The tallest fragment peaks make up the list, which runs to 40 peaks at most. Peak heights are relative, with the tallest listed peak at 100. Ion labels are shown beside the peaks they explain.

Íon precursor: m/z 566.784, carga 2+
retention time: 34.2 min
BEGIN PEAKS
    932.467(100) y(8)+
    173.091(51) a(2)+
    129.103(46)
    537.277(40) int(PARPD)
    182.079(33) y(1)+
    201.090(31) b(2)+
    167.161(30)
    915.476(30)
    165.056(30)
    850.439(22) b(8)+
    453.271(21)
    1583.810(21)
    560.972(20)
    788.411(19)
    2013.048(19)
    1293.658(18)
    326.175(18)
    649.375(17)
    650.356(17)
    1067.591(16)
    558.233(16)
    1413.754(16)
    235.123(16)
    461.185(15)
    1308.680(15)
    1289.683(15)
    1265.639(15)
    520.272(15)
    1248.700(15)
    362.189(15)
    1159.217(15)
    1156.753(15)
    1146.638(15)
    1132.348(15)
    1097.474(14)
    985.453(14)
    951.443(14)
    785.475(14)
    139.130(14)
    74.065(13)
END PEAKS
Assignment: AEPARPDITY
Conf.: 75%

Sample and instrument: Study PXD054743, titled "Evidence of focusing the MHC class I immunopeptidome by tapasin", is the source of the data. Species sampled: Homo sapiens. Keep in mind that nobody digested this sample with a protease before measuring it. Note that the instrument was TripleTOF 5600.